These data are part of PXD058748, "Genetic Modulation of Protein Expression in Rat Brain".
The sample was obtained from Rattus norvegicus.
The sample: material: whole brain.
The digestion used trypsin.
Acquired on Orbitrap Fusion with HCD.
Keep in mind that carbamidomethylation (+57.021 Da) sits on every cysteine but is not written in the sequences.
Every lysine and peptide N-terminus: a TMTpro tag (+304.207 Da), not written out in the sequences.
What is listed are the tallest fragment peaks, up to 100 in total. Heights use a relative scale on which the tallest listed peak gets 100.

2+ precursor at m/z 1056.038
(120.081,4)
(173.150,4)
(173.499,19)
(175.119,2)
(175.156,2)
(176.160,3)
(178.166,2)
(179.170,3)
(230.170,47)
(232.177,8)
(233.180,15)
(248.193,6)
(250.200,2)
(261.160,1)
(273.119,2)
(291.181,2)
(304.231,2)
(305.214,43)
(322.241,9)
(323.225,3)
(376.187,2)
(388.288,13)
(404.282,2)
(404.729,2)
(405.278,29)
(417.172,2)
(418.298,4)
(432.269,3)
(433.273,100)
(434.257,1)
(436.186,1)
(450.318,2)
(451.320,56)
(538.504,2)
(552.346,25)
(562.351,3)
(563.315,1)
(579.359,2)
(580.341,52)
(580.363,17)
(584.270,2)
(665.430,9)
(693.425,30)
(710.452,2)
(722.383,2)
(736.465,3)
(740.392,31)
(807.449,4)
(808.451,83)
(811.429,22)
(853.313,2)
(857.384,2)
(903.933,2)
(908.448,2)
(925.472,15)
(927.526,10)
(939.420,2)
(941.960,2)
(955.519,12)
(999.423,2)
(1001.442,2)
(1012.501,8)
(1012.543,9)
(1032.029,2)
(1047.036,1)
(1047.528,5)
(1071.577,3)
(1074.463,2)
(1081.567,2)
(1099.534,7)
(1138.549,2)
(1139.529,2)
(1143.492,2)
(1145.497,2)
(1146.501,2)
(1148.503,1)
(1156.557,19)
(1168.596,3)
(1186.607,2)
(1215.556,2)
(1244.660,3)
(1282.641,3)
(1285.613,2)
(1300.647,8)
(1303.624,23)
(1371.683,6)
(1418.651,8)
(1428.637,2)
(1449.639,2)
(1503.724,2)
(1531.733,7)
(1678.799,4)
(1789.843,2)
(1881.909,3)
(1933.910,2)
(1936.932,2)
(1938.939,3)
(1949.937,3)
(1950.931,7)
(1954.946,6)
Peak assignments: 120.081 -> imm(F), 261.160 -> int FL, 273.119 -> int SNA, 305.214 -> tag ion, 376.187 -> int FLD, 405.278 -> a1+, 433.273 -> b1+, 451.320 -> y1+, 552.346 -> a2+, 562.351 -> y2-H2O+, 563.315 -> b2-NH3+, 580.341 -> b2+, 580.363 -> y2+, 665.430 -> a3+, 693.425 -> b3+, 722.383 -> y3-H2O+, 740.392 -> y3+, 808.451 -> b4+, 811.429 -> y4+, 908.448 -> y5-NH3+, 925.472 -> y5+, 927.526 -> a5+, 955.519 -> b5+, 1012.501 -> y6+, 1012.543 -> b6+, 1047.036 -> prec-H2O++, 1047.528 -> prec-NH3++, 1081.567 -> b7-H2O+, 1099.534 -> y7+, 1138.549 -> y8-H2O+, 1139.529 -> y8-NH3+, 1156.557 -> y8+, 1168.596 -> b8-H2O+, 1186.607 -> b8+, 1282.641 -> b9-H2O+, 1285.613 -> y9-H2O+, 1300.647 -> b9+, 1303.624 -> y9+, 1371.683 -> b10+, 1418.651 -> y10+, 1678.799 -> y12+
Peptide call: QFLDFGSSNACEK (99%)
Theoretical neutral mass: 2110.0650 Da
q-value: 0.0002